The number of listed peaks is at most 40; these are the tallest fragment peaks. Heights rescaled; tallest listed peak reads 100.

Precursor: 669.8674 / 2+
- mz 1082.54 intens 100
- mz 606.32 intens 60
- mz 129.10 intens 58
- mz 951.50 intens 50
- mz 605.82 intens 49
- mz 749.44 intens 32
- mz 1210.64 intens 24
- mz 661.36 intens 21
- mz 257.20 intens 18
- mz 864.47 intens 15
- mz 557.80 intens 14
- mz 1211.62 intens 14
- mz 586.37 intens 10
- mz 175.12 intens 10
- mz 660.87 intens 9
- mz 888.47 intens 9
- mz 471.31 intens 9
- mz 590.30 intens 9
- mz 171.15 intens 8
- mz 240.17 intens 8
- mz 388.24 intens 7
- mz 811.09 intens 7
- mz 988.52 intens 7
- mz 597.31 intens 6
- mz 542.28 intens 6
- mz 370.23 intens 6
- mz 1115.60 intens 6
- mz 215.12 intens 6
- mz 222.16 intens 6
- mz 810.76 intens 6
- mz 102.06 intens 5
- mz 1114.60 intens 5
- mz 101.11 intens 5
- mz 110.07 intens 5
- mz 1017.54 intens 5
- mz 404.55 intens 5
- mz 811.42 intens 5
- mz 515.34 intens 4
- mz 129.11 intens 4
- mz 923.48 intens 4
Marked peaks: 175.12 [y_1+ +R], 515.34 [y_4+ +VQL], 586.37 [y_5+ +A], 749.44 [y_6+ +Y], 864.47 [y_7+ +D], 951.50 [y_8+ +S], 1082.54 [y_9+ +M], 1210.64 [y_10+ +K], 605.82 [y_10++], 257.20 [b_2+ +KK], 388.24 [b_3+ +M], 590.30 [b_5+ +SD], 923.48 [b_8+ +YAV], 597.31 [y_10-NH3++], 240.17 [b_2-NH3+], 370.23 [b_3-H2O+], 101.11 [a_1+], 660.87 [precursor-H2O++], 661.36 [precursor-NH3++], 129.11 [imm(R)], 606.32 [y_10++ M+1]
Top candidate: KKMSDYAVQLR
Posterior probability: 99%
Lower-ranked matches: none close
Mods: none
Formula: C58H99N17O17S
Calculated monoisotopic mass: 1337.7126 Da
Share of listed intensity explained: 71%
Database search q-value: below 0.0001

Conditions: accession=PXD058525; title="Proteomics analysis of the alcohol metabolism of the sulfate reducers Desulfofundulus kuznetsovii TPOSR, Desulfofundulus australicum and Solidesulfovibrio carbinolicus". The sample: material: cells; genotype: wild type; treatment: electron donor: ethanol; dose: 20 mM; medium: sulfate basal medium with cobalt and vitamin B12; time: mid-exponential phase. Cleavage enzyme: trypsin. The peptide ions were fragmented by HCD; the mass spectrometer was Orbitrap Exploris 480.